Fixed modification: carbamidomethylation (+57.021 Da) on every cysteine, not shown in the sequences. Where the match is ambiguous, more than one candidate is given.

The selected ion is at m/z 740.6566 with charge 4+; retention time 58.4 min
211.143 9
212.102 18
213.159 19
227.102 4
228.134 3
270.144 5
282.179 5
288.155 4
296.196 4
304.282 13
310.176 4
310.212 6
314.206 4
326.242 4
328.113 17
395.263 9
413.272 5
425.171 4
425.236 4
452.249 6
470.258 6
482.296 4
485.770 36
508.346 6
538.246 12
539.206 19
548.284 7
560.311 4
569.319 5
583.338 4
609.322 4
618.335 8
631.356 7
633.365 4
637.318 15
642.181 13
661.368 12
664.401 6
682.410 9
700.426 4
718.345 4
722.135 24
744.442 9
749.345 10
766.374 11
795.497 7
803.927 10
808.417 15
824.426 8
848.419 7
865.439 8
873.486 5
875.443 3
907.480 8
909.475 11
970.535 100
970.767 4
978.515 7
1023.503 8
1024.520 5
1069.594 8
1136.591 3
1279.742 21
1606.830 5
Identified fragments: 211.14 is int. PL, 212.10 is int. PN, 213.16 is b2, 227.10 is int. PE, 270.14 is int. SIS-H2O, 288.16 is int. SIS, 296.20 is int. LLS-H2O, 310.18 is y2, 310.21 is int. PLV, 314.21 is int. LLS, 326.24 is b3, 328.11 is int. PDD, 395.26 is b4-H2O, 413.27 is b4, 425.24 is int. DPLV, 485.77 is y8++, 508.35 is b5-H2O, 538.25 is int. PDDPL, 539.21 is int. PNPDD, 548.28 is int. PEIAH, 560.31 is y4, 583.34 is y10-NH3++, 631.36 is y5, 637.32 is int. PDDPLV, 661.37 is int. PEIAHL, 682.41 is b7-H2O, 700.43 is b7, 744.44 is y6, 795.50 is b8-H2O, 803.93 is y14++, 873.49 is y7, 909.48 is y16++, 970.54 is y8, 1069.59 is y9, 1279.74 is y11, 1606.83 is y14
Peptide: VLLSISSLLTDPNPDDPLVPEIAHLYK, near certain, 99%
Mods: none | Molecular formula: C136H219N31O42 | Theoretical neutral mass: 2958.5954 Da | Backbone bonds with an ion: 14 of 26 | Measured neutral mass: 2958.597 Da

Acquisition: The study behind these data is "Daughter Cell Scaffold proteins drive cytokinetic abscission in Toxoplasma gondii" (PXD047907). The sample originates from Toxoplasma gondii GT1. The study characterises Daughter Cell Scaffold proteins (DCS1, DCS2, PP2A-B2/DCS3) needed for cytokinetic abscission in Toxoplasma gondii tachyzoites. HA-tagged auxin-degradable strains and the parental Tir1 strain were used in anti-HA co-immunoprecipitations, with input and bound fractions analysed by mass spectrometry to find interacting partners. Experimental condition: material: tachyzoites. Protease: trypsin. Measurements were performed with Q Exactive as the instrument.